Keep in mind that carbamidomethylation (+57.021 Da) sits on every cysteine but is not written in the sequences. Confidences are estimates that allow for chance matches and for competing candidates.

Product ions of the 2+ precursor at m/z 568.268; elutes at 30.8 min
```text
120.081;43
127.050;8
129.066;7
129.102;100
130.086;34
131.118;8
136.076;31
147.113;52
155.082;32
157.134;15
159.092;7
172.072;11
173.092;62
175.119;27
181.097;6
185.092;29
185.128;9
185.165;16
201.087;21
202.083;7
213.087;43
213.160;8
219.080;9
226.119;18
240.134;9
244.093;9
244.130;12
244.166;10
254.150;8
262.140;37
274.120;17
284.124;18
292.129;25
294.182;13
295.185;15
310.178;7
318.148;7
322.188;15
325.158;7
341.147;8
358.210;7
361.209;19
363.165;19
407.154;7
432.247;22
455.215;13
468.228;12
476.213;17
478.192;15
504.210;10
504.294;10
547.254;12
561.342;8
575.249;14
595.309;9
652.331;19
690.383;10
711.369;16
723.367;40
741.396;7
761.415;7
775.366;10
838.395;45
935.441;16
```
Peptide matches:
1) AEPDAGYAVDK, near certain, 99%
PTMs: none | Monoisotopic mass: 1134.5193 Da | Intensity explained: 54% | Backbone bonds with an ion: 9 of 10 | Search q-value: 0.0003 | Protein: Bacterial repeat domain-containing protein (TDE_0741, Q73PQ6) | Residues: 169-179 | Precursor neutral mass: 1134.521 Da | Order taken from the database: A1-E2
What each peak is:
ion	m/z
y1	147.113
y2	262.140
y3	361.209
y4	432.247
y5	595.309
y6	652.331
y7	723.367
y8	838.395
y9	935.441
y9(2+)	468.228
b2	201.087
y1-H2O	129.102
y1-NH3	130.086
y2-H2O	244.130
a2	173.092
int(DAG)	244.093
int(PDA)	284.124
int(AGY)	292.129
int(PDAG)	341.147
int(AGYA)	363.165
int(DAGY)	407.154
int(PDAGY)	504.210
int(PDAGYA)	575.249
Imm-Y	136.076

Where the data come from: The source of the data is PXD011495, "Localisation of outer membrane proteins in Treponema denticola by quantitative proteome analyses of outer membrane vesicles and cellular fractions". Sampled organism(s): Treponema denticola ATCC 35405. Digested with trypsin. Recorded with HCD fragmentation (instrument: Q Exactive).